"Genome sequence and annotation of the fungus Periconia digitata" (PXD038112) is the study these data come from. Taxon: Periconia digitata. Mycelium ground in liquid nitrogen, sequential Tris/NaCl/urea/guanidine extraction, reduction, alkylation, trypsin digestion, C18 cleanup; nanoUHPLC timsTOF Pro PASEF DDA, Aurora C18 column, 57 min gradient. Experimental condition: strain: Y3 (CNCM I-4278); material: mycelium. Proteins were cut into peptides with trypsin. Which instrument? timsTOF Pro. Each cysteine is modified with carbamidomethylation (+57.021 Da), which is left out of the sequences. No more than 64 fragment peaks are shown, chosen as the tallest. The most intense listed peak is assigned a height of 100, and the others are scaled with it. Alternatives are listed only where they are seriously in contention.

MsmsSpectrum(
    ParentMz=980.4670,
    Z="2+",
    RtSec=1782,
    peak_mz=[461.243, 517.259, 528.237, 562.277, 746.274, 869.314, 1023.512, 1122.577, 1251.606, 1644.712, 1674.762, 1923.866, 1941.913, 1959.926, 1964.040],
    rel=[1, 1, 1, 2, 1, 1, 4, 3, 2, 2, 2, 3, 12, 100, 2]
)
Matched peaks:
  461.243 y4
  528.237 b6-H2O
  562.277 y5
  1023.512 y9
  1122.577 y10
  1251.606 y11
  1959.926 p
Best hit: QGTSTAYEVNSFLTQEGK
Confidence: 90%
Modifications: none; Elemental formula: C84H130N22O32; Theoretical neutral mass: 1958.9222 Da; Precursor error: -1.4 ppm; Backbone bonds with an ion: 5 of 17; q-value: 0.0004; Protein match: Glycerol-3-phosphate dehydrogenase [NAD(+)] (PDIGIT_LOCUS14851, A0A9W4UVE8); Protein positions: 367-384; Termini: one end was not made by the enzyme